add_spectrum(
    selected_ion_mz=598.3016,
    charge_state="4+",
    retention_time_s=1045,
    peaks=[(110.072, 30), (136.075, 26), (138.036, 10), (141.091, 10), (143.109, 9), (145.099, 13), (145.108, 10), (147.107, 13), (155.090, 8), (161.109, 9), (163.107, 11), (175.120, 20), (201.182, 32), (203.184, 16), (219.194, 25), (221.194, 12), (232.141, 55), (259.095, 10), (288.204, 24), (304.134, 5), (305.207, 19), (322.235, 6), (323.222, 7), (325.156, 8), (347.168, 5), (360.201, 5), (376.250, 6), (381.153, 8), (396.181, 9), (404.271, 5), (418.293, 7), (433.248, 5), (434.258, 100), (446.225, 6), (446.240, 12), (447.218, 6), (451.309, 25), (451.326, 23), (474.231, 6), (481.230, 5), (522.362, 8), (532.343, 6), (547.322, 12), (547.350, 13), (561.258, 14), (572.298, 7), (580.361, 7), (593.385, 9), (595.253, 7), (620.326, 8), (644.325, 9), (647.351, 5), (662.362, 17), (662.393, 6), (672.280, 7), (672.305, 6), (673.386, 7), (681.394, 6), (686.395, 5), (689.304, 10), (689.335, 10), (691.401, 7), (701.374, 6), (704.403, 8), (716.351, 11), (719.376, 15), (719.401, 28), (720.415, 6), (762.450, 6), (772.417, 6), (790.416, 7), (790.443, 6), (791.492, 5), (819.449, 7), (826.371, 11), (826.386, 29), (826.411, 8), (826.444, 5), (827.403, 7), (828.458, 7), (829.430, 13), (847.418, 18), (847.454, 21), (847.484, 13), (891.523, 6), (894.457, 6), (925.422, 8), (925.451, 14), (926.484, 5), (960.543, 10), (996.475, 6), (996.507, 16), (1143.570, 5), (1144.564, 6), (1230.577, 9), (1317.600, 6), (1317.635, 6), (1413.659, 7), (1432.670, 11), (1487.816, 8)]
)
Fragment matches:
434.258,b(1)
232.141,y(2)
110.072,immonium H
826.386,y(7)
175.120,y(1)
561.258,y(5)
925.451,y(8)
547.350,b(2)
829.430,b(6)-NH3
446.240,y(4)
1230.577,y(11)
381.153,int(HQD)
828.458,b(6)-H2O
1413.659,y(13)-H2O
672.305,y(6)-NH3
1144.564,y(10) iso1
772.417,b(5)-NH3
701.374,b(4)-NH3
996.475,y(9)
1317.635,y(12)
1143.570,y(10)
347.168,y(3)
Call: (+304.21)-EINGAGINSSFAVHQDVDGR 90%
Modified residues: an iTRAQ 8-plex tag on the N-terminus | Molecular formula: C94[13C]7H160N31[15N]O35 | Theoretical neutral mass: 2389.1929 Da | Explained intensity: 32% | Bond coverage: 13 of 19 | Precursor neutral mass: 2389.177 Da | Residues the ladder does not order: N3-N8, H14-Q15

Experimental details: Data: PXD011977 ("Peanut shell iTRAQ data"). Biological source: Arachis hypogaea. Recorded for this sample: run type: fraction series; material: shell; extract: high-pH reversed-phase peptide fraction; itraq channels: mixed treatment conditions. Cleavage enzyme: trypsin. Recorded on TripleTOF 5600.